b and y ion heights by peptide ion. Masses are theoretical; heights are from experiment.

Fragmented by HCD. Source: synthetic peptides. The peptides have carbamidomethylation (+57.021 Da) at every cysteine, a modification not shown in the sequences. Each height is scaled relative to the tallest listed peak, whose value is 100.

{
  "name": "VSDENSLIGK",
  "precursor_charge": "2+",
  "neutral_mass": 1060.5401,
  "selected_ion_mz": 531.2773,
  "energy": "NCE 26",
  "data": [[147.113, 8, "y1+"], [187.108, 100, "b2+"], [204.134, 92, "y2+"], [302.135, 12, "b3+"], [317.218, 32, "y3+"], [430.302, 8, "y4+"], [431.177, 5, "b4+"], [517.334, 12, "y5+"], [631.377, 25, "y6+"], [760.420, 20, "y7+"], [875.447, 58, "y8+"], [962.479, 38, "y9+"]]
}

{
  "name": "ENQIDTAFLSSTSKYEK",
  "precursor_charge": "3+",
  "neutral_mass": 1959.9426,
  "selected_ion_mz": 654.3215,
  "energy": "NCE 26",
  "data": [[147.113, 5, "y1+"], [244.093, 7, "b2+"], [276.155, 2, "y2+"], [372.151, 6, "b3+"], [421.716, 2, "y7++"], [439.219, 6, "y3+"], [465.232, 6, "y8++"], [485.235, 2, "b4+"], [521.774, 7, "y9++"], [595.309, 16, "y10++"], [630.827, 14, "y11++"], [681.351, 24, "y12++"], [738.864, 100, "y13++"], [755.393, 3, "y6+"], [772.347, 1, "b7+"], [795.406, 49, "y14++"], [842.425, 10, "y7+"], [843.404, 4, "b15++"], [859.436, 19, "y15++"], [907.926, 1, "b16++"], [916.457, 2, "y16++"], [919.416, 1, "b8+"], [929.457, 23, "y8+"], [1042.542, 10, "y9+"], [1189.610, 5, "y10+"]]
}

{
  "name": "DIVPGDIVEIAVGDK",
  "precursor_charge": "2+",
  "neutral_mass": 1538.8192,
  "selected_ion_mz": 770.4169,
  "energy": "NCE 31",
  "data": [[147.113, 4, "y1+"], [229.118, 89, "b2+"], [262.140, 2, "y2+"], [319.161, 14, "y3+"], [328.187, 11, "b3+"], [418.230, 10, "y4+"], [482.261, 13, "b5+"], [489.267, 16, "y5+"], [602.351, 17, "y6+"], [606.827, 96, "y12++"], [656.361, 10, "y13++"], [731.393, 30, "y7+"], [830.462, 37, "y8+"], [943.546, 11, "y9+"], [1058.573, 12, "y10+"], [1115.594, 26, "y11+"], [1212.647, 100, "y12+"], [1311.715, 3, "y13+"]]
}

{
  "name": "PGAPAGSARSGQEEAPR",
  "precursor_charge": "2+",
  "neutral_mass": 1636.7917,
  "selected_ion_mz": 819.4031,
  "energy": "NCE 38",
  "data": [[155.081, 68, "b2+"], [175.119, 46, "y1+"], [226.119, 91, "b3+"], [272.172, 45, "y2+"], [323.171, 17, "b4+"], [343.209, 100, "y3+"], [394.208, 10, "b5+"], [451.230, 8, "b6+"], [472.251, 56, "y4+"], [538.262, 3, "b7+"], [550.776, 4, "y10++"], [583.781, 4, "b13++"], [594.292, 9, "y11++"], [601.294, 8, "y5+"], [622.803, 8, "y12++"], [648.302, 13, "b14++"], [658.321, 3, "y13++"], [683.821, 12, "b15++"], [706.847, 41, "y14++"], [729.353, 3, "y6+"], [742.366, 16, "y15++"], [765.400, 14, "b9+"], [770.877, 12, "y16++"], [786.374, 18, "y7+"], [873.406, 48, "y8+"], [909.454, 3, "b11+"], [1037.512, 7, "b12+"], [1166.555, 34, "b13+"], [1295.597, 61, "b14+"], [1366.635, 25, "b15+"], [1463.687, 4, "b16+"]]
}

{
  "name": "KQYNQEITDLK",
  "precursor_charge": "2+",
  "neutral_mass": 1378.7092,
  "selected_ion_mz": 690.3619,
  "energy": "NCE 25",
  "data": [[147.113, 33, "y1+"], [260.197, 100, "y2+"], [476.271, 17, "y4+"], [626.314, 17, "y10++"], [1120.527, 50, "b9+"], [1123.563, 33, "y9+"], [1251.622, 17, "y10+"]]
}

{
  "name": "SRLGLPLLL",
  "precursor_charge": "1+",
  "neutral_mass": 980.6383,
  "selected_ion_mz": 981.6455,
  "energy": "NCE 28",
  "data": [[244.140, 18, "b2+"], [245.186, 7, "y2+"], [357.224, 11, "b3+"], [414.246, 12, "b4+"], [455.323, 100, "y4+"], [527.330, 37, "b5+"], [568.407, 10, "y5+"], [737.467, 20, "b7+"], [850.551, 74, "b8+"]]
}

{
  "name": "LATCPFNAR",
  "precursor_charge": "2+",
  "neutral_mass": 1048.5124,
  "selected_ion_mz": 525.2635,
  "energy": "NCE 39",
  "data": [[175.119, 10, "y1+"], [185.128, 20, "b2+"], [246.156, 3, "y2+"], [286.176, 4, "b3+"], [302.664, 10, "y5++"], [360.199, 5, "y3+"], [382.679, 3, "y6++"], [507.267, 11, "y4+"], [604.320, 100, "y5+"], [764.351, 20, "y6+"], [865.398, 23, "y7+"], [936.436, 10, "y8+"]]
}

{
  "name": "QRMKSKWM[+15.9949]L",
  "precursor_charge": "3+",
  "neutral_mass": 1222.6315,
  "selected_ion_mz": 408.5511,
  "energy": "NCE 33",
  "data": [[132.102, 100, "y1+"], [279.137, 23, "y2+"], [285.167, 74, "b2+"], [380.218, 39, "b6++"], [416.207, 45, "b3+"], [473.258, 55, "b7++"], [544.302, 61, "b4+"], [546.776, 16, "b8++"], [631.334, 32, "b5+"], [680.344, 32, "y5+"], [759.429, 74, "b6+"]]
}

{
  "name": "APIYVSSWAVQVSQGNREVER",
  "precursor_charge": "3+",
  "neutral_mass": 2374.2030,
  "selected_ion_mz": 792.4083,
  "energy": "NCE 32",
  "data": [[169.097, 33, "b2+"], [175.119, 14, "y1+"], [282.181, 17, "b3+"], [403.230, 3, "y3+"], [445.245, 13, "b4+"], [532.273, 2, "y4+"], [537.768, 3, "y9++"], [544.313, 5, "b5+"], [587.302, 1, "y10++"], [631.345, 1, "b6+"], [651.331, 5, "y11++"], [700.866, 7, "y12++"], [736.384, 18, "y13++"], [829.424, 16, "y14++"], [872.940, 23, "y15++"], [916.456, 100, "y16++"], [965.990, 68, "y17++"], [1047.522, 94, "y18++"], [1074.529, 1, "y9+"], [1104.064, 32, "y19++"], [1152.590, 2, "y20++"]]
}

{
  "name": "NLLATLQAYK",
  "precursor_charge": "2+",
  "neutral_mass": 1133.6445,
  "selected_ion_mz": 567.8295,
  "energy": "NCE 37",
  "data": [[147.113, 31, "y1+"], [228.134, 100, "b2+"], [310.176, 42, "y2+"], [341.218, 62, "b3+"], [381.213, 54, "y3+"], [509.272, 35, "y4+"], [622.356, 31, "y5+"], [723.404, 50, "y6+"], [794.441, 96, "y7+"], [907.525, 70, "y8+"]]
}

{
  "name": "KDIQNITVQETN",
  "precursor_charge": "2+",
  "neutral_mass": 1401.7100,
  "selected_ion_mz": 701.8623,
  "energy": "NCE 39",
  "data": [[133.061, 100, "y1+"], [234.108, 59, "y2+"], [244.129, 16, "b2+"], [356.703, 1, "b6++"], [357.213, 14, "b3+"], [363.151, 3, "y3+"], [407.227, 11, "b7++"], [485.272, 12, "b4+"], [491.210, 4, "y4+"], [585.312, 1, "b10++"], [599.315, 22, "b5+"], [712.399, 22, "b6+"], [813.446, 17, "b7+"], [912.515, 12, "b8+"], [1040.573, 4, "b9+"]]
}